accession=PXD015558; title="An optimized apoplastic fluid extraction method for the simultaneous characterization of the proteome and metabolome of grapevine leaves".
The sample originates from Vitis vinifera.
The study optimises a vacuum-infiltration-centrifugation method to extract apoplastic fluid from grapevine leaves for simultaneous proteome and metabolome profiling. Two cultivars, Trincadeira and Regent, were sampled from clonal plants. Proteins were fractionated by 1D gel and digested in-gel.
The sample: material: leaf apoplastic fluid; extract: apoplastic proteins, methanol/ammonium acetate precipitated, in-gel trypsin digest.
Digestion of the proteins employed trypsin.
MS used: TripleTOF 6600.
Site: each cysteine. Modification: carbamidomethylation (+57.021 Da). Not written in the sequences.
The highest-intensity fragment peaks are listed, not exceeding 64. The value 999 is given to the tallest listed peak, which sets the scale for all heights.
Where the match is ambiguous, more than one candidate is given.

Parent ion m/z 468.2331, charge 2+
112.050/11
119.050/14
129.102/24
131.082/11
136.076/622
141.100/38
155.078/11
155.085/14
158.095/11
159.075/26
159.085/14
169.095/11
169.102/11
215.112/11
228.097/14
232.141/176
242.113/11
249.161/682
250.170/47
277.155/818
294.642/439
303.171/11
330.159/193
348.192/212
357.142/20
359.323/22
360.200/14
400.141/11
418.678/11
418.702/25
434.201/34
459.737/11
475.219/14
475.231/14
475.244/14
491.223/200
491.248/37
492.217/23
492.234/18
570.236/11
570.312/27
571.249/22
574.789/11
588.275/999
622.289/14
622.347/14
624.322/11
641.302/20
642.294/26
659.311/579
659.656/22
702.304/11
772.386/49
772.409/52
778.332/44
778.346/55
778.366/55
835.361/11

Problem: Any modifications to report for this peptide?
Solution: None to report.

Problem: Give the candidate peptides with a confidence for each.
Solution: YLAPGSDGR
Confidence: near certain
Next best: none

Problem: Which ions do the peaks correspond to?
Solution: 232.14 (y2), 434.20 (y4), 491.22 (y5), 588.28 (y6), 294.64 (y6^2), 659.31 (y7), 330.16 (y7^2), 277.16 (b2), 348.19 (b3), 158.10 (y1-NH3), 215.11 (y2-NH3), 571.25 (y6-NH3), 641.30 (y7-H2O), 249.16 (a2), 141.10 (internal AP-CO), 155.09 (internal PG), 169.10 (internal AP), 242.11 (internal PGS), 357.14 (internal PGSD), 136.08 (Imm-Y), 492.23 (y5+i)

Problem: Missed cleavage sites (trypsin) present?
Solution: No missed cleavages.

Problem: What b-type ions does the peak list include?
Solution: b2 and b3.

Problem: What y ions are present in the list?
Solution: y2, y4, y5, y6 and y7.